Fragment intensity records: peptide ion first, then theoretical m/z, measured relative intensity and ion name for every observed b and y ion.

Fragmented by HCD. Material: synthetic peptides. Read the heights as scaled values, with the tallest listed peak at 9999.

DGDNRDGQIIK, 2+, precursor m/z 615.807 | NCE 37
147.113 <1600> y1
173.056 <8197> b2
288.083 <5200> b3
402.126 <1800> b4
415.248 <1000> y7++
472.270 <2400> y8++
529.783 <600> y9++
558.294 <1400> y10++
829.489 <9999> y7
943.532 <5000> y8
1058.559 <1400> y9

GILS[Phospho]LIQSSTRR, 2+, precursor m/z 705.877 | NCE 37
171.113 <5097> b2
175.119 <9999> y1
284.197 <1000> b3
367.699 <1200> y6++
480.783 <2400> y8++
606.332 <2300> y5
734.390 <1999> y6
847.474 <1600> y7

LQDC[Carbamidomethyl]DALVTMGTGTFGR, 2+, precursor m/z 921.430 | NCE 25
175.119 <300> y1
232.140 <600> y2
242.150 <2099> b2
357.177 <800> b3
379.209 <600> y3
517.208 <400> b4
537.278 <1000> y5
632.234 <600> b5
638.326 <400> y6
695.347 <4399> y7
703.272 <1300> b6
816.356 <1200> b7
826.388 <2600> y8
915.424 <1200> b8
927.435 <9999> y9
1026.504 <5898> y10
1139.588 <2600> y11
1210.625 <1500> y12
1325.652 <1100> y13
1485.682 <1000> y14
1600.709 <3200> y15

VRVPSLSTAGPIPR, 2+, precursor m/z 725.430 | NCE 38
175.119 <2561> y1
256.177 <5488> b2
272.172 <3049> y2
355.245 <1341> b3
482.309 <610> y4
484.780 <244> b10++
539.330 <1586> y5
548.311 <854> y11++
610.367 <1097> y6
652.414 <244> b6
675.896 <610> y13++
711.415 <854> y7
798.447 <2317> y8
840.494 <244> b8
911.531 <2073> y9
968.552 <4755> b10
998.563 <1950> y10
1065.605 <610> b11
1095.616 <9999> y11
1178.689 <1341> b12
1194.684 <3659> y12

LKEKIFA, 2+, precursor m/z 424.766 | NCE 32
237.123 <4799> y2
242.186 <2400> b2
306.708 <200> b5++
350.207 <800> y3
368.224 <4299> y6++
371.229 <9999> b3
380.242 <900> b6++
478.302 <1800> y4
499.324 <3798> b4
607.345 <5497> y5
612.408 <1300> b5
735.440 <5200> y6
759.476 <300> b6

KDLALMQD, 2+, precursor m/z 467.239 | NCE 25
134.045 <2500> y1
244.129 <700> b2
262.103 <3798> y2
336.691 <1000> b6++
357.213 <1300> b3
393.144 <2700> y3
400.720 <600> b7++
428.250 <1800> b4
506.228 <500> y4
541.334 <9999> b5
577.265 <200> y5
672.375 <7402> b6
800.433 <1600> b7

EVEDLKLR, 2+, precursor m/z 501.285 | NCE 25
175.119 <1999> y1
229.118 <4499> b2
265.195 <1200> y4++
288.203 <2800> y2
322.708 <1400> y5++
358.161 <700> b3
387.229 <6000> y6++
416.298 <3899> y3
436.764 <4399> y7++
473.188 <900> b4
529.382 <4599> y4
586.272 <400> b5
644.409 <4399> y5
773.452 <9999> y6
827.451 <300> b7
872.520 <300> y7

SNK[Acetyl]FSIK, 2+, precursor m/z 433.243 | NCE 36
147.113 <9999> y1
202.082 <2900> b2
260.197 <3701> y2
332.705 <300> y5++
347.229 <6801> y3
372.188 <3401> b3
494.297 <5698> y4
519.256 <400> b4
664.403 <3798> y5
778.446 <900> y6

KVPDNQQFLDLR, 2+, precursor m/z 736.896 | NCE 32
175.119 <1300> y1
228.171 <900> b2
288.203 <9198> y2
403.230 <1000> y3
440.250 <300> b4
516.314 <900> y4
623.315 <9999> y10++
663.382 <1800> y5
672.849 <600> y11++
791.441 <1700> y6
919.500 <700> y7
1033.542 <2900> y8
1148.569 <1999> y9
1185.590 <800> b10
1245.622 <8900> y10
1344.691 <400> y11

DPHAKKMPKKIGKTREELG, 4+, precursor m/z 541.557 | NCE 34
189.123 <952> y2
213.087 <714> b2
350.146 <952> b3
404.710 <714> b7++
421.183 <476> b4
452.605 <4284> y12+++
487.290 <6904> b13+++
496.285 <1190> y13+++
501.783 <1190> y9++
538.984 <476> y14+++
565.830 <1666> y10++
581.682 <1666> y15+++
605.361 <5952> y16+++
629.878 <952> y11++
651.047 <8095> y17+++
659.035 <2380> b17+++
677.373 <476> b6
678.404 <9999> y12++
696.730 <476> b18+++
704.357 <2380> y6
743.924 <1428> y13++
807.972 <1428> y14++
872.019 <714> y15++
889.474 <1666> y8
1002.558 <952> y9
1130.653 <476> y10